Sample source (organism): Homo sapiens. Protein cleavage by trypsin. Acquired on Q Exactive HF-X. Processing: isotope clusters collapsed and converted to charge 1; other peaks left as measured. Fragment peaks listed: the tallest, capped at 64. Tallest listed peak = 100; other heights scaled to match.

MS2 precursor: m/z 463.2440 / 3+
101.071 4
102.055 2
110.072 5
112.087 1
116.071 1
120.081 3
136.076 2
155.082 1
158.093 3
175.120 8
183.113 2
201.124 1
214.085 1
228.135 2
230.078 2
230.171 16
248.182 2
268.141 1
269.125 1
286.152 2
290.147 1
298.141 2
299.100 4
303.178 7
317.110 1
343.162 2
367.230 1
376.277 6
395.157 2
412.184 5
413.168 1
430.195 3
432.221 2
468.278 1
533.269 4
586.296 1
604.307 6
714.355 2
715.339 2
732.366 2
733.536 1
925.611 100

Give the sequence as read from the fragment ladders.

The precursor's neutral mass is 1386.710 Da, given m/z 463.2440 and charge 3+.

Here is the y series, read from the C-terminus and starting from water plus a proton (19.018):
y1 175.120: +156.102 = R
y2 303.178: +128.058 = Q
y3 432.221: +129.043 = E
y4 533.269: +101.048 = T
y5 604.307: +71.038 = A
y6 732.366: +128.059 = Q
The gap from the last y ion to the whole peptide (MH+) is 655.35, which corresponds to a gap, not read here

Stepping through the b ions from the N-terminus, beginning from a proton (1.007):
b2 228.135: +227.128 = a mass that would fit A + R, or L/I + N, or Q + V
b3 343.162: +115.027 = D
b4 430.195: +87.033 = S

From b 430.195, y 732.366 and the neutral mass: 226.16 = tentatively L/I + L/I

From these steps alone: [227.128]DS[226.16]QATEQR.

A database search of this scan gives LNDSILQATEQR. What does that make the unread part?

- LN: calculated 227.127, observed 227.128
- IL: calculated 226.168, observed 226.16
Whole peptide: calculated 1386.710 Da, measured 1386.710.

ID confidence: secure
Annotation: immonium Q (101.071) | immonium E (102.055) | immonium R-NH3 (112.087) | y1-NH3 (158.093) | y1 (175.120) | b2 (228.135) | y2-NH3 (286.152) | int(NDS-H2O) (299.100) | y2 (303.178) | int(NDS) (317.110) | b3 (343.162) | b4-H2O (412.184) | b4-NH3 (413.168) | b4 (430.195) | y3 (432.221) | y4 (533.269) | y5-H2O (586.296) | y5 (604.307) | y6-H2O (714.355) | y6-NH3 (715.339) | y6 (732.366)